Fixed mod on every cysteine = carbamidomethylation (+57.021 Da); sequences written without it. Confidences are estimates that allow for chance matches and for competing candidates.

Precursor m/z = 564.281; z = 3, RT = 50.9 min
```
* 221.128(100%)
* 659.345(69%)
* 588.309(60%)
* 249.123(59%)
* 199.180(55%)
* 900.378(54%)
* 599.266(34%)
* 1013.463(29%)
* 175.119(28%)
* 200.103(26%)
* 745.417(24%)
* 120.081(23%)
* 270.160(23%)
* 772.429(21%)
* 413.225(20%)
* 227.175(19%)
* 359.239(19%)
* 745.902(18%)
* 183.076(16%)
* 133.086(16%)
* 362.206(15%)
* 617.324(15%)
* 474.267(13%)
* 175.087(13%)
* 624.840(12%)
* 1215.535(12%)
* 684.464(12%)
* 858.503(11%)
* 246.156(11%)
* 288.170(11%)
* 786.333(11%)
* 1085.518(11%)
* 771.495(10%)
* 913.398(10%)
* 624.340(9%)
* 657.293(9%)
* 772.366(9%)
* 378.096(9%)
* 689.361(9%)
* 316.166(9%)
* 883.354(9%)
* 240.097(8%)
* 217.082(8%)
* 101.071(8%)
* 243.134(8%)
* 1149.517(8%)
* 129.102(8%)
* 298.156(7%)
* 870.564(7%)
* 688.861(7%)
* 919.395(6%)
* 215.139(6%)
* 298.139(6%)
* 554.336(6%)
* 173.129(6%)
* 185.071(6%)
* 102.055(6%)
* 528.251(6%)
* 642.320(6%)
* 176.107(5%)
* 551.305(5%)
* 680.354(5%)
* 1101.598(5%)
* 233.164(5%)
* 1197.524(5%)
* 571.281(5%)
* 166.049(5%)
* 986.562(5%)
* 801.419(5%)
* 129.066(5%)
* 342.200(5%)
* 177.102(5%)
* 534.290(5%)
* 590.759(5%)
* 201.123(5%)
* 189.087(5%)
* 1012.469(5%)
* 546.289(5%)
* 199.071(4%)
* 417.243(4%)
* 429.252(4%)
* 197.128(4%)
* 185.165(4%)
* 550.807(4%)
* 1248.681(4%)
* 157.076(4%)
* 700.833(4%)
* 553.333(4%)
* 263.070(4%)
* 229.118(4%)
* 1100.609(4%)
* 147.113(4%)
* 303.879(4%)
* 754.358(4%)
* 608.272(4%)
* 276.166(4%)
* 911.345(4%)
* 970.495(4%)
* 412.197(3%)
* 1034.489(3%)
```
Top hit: LLDTVDDM(+15.99)LANDIAR (prob. 99%)
Bonds covered: 12 of 14
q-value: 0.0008
Source protein: EH domain-containing protein 1 (EHD1, Q9H4M9)
What each peak is:
- 175.119: y1+
- 246.156: y2+
- 359.239: y3+
- 474.267: y4+
- 588.309: y5+
- 659.345: y6+
- 772.429: y7+
- 1034.489: y9+
- 1149.517: y10+
- 227.175: b2+
- 342.200: b3+
- 772.366: b7+
- 571.281: y5-NH3+
- 642.320: y6-NH3+
- 970.495: y9-CH4SO+
- 754.358: b7-H2O+
- 1085.518: b10-H2O+
- 199.180: a2+
- 378.096: int(DDM(+15.99))
Probable co-eluting peptide: AQLEFNQIKAEIER (3+), giving b2+ 200.103, y3+ 417.243, y4+ 546.289, y5+ 617.324, y6+ 745.417, y7+ 858.503, y8+ 986.562, y9+ 1100.609

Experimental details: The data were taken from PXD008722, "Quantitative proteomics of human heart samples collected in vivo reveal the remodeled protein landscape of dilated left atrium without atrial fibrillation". Sample: Homo sapiens. Recorded for this sample: material: right atrium biopsy; clinical group: mitral valve regurgitation; fraction: 12. Protease: trypsin. Mass spectrometer Q Exactive, fragmentation HCD.